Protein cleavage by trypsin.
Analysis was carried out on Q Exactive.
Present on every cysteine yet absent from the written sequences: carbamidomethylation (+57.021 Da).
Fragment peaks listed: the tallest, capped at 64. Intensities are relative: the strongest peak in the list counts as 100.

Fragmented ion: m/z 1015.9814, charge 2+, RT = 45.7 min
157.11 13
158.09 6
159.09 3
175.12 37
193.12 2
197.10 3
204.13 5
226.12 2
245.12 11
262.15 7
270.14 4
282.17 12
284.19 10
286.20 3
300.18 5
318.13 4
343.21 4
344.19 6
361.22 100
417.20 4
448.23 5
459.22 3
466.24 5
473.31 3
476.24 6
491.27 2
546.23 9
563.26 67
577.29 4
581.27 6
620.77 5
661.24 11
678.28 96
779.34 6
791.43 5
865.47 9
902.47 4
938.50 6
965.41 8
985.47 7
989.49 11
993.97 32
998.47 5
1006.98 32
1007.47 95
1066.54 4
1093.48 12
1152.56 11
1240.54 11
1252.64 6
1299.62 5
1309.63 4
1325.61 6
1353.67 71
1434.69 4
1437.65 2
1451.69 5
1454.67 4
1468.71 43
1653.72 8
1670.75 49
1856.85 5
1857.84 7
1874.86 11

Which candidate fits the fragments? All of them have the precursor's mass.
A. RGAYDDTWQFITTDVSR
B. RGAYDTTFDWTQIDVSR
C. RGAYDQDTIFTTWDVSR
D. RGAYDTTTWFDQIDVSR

The answer is A.

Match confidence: 99%
Ions assigned: {"157.11": "y1-H2O", "158.09": "y1-NH3", "159.09": "imm(W)", "175.12": "y1", "197.10": "b2-NH3", "245.12": "y2-NH3", "262.15": "y2", "318.13": "TTD internal", "343.21": "y3-H2O", "344.19": "y3-NH3", "361.22": "y3", "448.23": "b4", "459.22": "y4-NH3", "476.24": "y4", "546.23": "b5-NH3", "563.26": "b5", "577.29": "y5", "620.77": "b10(2+)", "678.28": "b6", "779.34": "b7", "791.43": "y7", "938.50": "y8", "965.41": "b8", "1006.98": "precursor-H2O(2+)", "1007.47": "precursor-NH3(2+)", "1066.54": "y9", "1093.48": "b9", "1240.54": "b10", "1252.64": "y10", "1353.67": "y11", "1437.65": "b12-NH3", "1451.69": "y12-NH3", "1454.67": "b12", "1468.71": "y12", "1653.72": "b14-NH3", "1670.75": "b14", "1856.85": "b16", "1857.84": "y16-NH3", "1874.86": "y16"}